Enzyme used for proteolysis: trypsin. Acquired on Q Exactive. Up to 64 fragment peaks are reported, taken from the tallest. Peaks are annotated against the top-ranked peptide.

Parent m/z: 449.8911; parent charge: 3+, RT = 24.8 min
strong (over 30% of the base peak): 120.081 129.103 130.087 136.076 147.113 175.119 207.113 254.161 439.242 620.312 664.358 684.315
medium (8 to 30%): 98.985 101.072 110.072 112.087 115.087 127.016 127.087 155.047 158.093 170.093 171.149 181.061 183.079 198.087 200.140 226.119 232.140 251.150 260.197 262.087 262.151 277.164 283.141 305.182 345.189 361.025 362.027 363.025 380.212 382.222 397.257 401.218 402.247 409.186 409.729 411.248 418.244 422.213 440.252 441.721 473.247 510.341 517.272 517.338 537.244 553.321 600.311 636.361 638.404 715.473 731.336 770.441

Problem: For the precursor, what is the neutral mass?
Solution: (m/z − 1.00728) × 3 = 1346.651 Da.

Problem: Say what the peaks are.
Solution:
175.12: y1
262.15: y2
409.19: y3
537.24: y4
684.32: y5
254.16: b2
382.22: b3
439.24: b4
664.36: b6
158.09: y1-17
345.19: y3-64
473.25: y4-64
620.31: y5-64
422.21: b4-17
411.25: a4
636.36: a6
283.14: int PQG
101.07: imm(Q)
112.09: imm(R-17)
120.08: imm(F)

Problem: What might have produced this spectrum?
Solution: RPQGPQFQM[Oxidation]SR (99%)

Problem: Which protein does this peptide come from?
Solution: Protein HflK (Pden_3670, A1B893), residues 83 to 93.

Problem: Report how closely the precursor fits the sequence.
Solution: The m/z calculates to 449.8911, so the error is +0.1 ppm.